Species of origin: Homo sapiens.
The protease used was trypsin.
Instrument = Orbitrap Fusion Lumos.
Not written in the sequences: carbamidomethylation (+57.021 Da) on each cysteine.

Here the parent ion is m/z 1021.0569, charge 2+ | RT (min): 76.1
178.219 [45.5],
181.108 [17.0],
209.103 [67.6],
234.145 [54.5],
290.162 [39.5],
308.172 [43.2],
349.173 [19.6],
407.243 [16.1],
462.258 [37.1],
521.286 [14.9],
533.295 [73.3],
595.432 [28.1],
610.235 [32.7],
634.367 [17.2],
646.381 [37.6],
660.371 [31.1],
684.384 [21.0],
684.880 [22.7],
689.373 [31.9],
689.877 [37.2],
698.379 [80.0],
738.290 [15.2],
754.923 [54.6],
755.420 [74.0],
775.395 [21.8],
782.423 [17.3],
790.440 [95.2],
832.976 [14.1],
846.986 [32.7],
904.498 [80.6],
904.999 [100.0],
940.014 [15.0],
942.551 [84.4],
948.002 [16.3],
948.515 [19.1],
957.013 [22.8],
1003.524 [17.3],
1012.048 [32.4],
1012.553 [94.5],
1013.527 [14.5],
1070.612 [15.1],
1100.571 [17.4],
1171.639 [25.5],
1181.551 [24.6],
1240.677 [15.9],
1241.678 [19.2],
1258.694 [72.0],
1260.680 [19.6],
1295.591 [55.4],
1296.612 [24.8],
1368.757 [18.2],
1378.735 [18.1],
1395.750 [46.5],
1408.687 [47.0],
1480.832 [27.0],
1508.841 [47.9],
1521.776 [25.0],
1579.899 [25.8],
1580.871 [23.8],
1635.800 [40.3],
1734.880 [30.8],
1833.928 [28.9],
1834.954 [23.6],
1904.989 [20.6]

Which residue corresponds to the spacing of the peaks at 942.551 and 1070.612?
That is a gap of 128.061, so it matches glutamine (Q) (residue mass 128.059).

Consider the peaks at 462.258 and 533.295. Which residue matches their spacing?
Gap of 71.037 observed, consistent with residue mass 71.037 for alanine (A).

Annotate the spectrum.
234.15: y2 +SK, 349.17: y3 +D, 462.26: y4 +L, 533.30: y5 +A, 646.38: y6 +L, 595.43: b5, 942.55: b8 +MTD, 1070.61: b9 +Q, 1258.69: b11 +TS, 1395.75: b12 +H, 698.38: b12^2, 1508.84: b13 +L, 754.92: b13^2, 790.44: b14^2 +A, 846.99: b15^2 +L, 904.50: b16^2 +D, 948.00: b17^2 +S, 1240.68: b11-H2O, 1241.68: b11-NH3, 1378.74: b12-NH3, 689.37: b12-H2O^2, 689.88: b12-NH3^2, 1480.83: a13, 1012.05: prec-H2O^2, 1012.55: prec-NH3^2, 755.42: b13^2 13C, 905.00: b16^2 13C

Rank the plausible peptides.
RLLLVMTDQTSHLALDSK
Est. probability: 99%